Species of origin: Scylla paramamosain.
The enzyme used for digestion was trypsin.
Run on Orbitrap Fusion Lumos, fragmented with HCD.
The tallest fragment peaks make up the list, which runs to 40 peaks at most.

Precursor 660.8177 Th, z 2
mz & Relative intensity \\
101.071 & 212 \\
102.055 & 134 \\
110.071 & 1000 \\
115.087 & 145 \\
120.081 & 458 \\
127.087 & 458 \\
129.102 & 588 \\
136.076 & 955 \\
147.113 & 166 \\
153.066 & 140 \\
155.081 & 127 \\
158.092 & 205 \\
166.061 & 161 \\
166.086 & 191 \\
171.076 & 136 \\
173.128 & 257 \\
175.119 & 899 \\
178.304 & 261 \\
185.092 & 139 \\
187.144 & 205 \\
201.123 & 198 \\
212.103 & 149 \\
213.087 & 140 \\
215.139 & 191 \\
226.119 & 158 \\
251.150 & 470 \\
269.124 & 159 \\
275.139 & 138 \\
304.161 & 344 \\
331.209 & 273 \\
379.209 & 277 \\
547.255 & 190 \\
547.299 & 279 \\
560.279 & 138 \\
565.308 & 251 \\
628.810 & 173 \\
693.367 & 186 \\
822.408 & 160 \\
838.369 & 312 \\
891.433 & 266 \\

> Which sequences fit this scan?
IHQSVQESM(ox)VF
Assignment confidence: almost certain

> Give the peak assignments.
166.086 y1+, 251.150 b2+, 379.209 b3+, 565.308 b5+, 693.367 b6+, 822.408 b7+, 838.369 y7-NH3+, 547.299 b5-H2O+, 891.433 b8-H2O+, 101.071 imm. Q, 102.055 imm. E, 110.071 imm. H, 120.081 imm. F

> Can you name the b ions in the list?
b2, b3, b5, b6 and b7.

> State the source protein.
F-actin cross-linking protein (O3P69_020108, A0AAW0TJS5), residues 690 to 700.